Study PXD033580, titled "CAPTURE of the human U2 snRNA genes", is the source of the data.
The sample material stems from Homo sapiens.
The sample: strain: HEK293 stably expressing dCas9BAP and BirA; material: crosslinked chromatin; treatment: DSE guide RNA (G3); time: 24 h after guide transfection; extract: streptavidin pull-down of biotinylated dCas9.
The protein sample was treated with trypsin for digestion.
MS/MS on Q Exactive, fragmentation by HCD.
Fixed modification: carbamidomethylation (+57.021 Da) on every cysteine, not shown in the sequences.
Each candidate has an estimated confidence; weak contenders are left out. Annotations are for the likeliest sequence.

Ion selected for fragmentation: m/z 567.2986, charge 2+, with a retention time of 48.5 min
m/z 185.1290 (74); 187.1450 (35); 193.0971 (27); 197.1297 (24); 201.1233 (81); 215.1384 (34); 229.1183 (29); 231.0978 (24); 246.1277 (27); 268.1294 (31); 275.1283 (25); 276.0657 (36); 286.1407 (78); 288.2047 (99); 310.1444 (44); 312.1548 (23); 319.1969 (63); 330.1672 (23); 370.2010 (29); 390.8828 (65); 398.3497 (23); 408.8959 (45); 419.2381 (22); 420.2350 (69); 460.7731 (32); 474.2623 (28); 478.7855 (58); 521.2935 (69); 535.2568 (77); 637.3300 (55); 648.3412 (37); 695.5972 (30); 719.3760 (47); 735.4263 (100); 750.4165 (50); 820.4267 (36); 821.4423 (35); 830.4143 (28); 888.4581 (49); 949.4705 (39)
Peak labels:
185.1290: b2
535.2568: y4
648.3412: y5
719.3760: y6
820.4267: y7
949.4705: y8
Rank 1: AIETALDCLK, 0.99
Monoisotopic mass: 1132.5798 Da; Error: +2.5 ppm; Cleavages seen: 5 of 9; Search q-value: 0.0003; From protein: Transformation/transcription domain-associated protein (TRRAP, Q9Y4A5); Taxon: Homo sapiens